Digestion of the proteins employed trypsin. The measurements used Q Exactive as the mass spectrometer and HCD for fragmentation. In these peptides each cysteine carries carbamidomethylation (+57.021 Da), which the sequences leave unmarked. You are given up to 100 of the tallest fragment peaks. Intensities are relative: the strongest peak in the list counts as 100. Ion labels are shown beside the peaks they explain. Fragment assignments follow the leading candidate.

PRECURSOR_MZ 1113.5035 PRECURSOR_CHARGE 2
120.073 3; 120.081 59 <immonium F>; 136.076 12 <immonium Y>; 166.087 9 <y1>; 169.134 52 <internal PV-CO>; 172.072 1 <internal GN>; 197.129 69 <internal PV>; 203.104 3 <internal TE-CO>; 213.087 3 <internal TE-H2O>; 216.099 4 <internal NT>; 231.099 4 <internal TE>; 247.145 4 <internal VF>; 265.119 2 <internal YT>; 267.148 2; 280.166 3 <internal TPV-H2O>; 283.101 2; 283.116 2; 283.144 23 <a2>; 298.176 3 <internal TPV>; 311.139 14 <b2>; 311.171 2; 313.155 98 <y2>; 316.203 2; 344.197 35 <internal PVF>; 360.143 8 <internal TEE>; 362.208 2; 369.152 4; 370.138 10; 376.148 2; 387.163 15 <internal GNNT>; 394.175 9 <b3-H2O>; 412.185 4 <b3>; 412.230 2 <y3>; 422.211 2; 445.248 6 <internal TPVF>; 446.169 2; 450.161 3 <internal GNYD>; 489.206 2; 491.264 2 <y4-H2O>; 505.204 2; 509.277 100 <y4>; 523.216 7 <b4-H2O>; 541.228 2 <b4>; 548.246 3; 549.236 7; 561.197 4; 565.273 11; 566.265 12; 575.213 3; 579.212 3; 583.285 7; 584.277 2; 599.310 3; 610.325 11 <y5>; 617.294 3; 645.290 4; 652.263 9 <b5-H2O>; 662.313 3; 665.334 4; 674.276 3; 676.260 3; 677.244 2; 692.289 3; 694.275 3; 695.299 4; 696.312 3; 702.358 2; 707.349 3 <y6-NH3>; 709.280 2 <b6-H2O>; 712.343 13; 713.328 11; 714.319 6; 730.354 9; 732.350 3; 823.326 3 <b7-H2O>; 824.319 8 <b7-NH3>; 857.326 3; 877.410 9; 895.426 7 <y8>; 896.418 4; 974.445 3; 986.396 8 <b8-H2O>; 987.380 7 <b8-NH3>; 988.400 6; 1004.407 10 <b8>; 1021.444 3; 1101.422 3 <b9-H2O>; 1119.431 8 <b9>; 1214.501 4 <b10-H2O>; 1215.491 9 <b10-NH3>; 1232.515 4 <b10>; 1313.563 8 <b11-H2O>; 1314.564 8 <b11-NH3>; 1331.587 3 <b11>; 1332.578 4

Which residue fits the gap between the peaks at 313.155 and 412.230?
The residue mass of valine (V) is 99.068, which matches the gap of 99.075.

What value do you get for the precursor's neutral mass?
Subtract 1.00728 from the m/z and multiply the result by 2: 2224.992 Da.

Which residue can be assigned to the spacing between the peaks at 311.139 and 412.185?
Gap: 101.046 | Match: threonine (T) | Residue mass: 101.048

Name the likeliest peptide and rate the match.
1. FYTEEGNYDLVGNNTPVFF | 99%

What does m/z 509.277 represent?
It is y4 at m/z 509.277: the last 4 residues (PVFF), charge 1+.